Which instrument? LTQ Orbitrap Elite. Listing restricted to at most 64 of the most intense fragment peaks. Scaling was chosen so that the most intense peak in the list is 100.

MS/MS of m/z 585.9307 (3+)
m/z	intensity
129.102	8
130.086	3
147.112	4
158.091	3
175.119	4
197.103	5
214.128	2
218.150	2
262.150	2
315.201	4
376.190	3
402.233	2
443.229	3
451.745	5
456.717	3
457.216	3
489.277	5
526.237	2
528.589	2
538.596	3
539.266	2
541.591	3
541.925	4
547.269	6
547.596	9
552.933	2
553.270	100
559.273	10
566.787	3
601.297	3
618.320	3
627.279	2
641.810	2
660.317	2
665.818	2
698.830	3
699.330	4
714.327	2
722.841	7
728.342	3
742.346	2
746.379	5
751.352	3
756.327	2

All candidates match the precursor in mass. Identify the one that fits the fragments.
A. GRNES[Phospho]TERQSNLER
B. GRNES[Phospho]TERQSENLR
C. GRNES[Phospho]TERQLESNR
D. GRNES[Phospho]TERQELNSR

Best fit: D
b and y ions matched: 7 for A, 8 for B, 8 for C and 10 for D.

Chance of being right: 95%
Fragment matches: y1 175.119 | y2 262.150 | y3 376.190 | y4 489.277 | y5 618.320 | y6 746.379 | y7++ 451.745 | y9++ 566.787 | b2 214.128 | b4 457.216 | y1-NH3 158.091 | y5-NH3 601.297 | y7-NH3++ 443.229 | y11-H3PO4++ 665.818 | y12-H3PO4++ 722.841 | b2-NH3 197.103 | b5-H3PO4 526.237 | b6-H3PO4 627.279 | b7-H3PO4 756.327 | b8-H3PO4++ 456.717 | b11-H3PO4++ 641.810 | b12-H3PO4++ 698.830 | b13-H3PO4++ 742.346 | p-H3PO4+++ 553.270 | b12-H3PO4++ iso1 699.330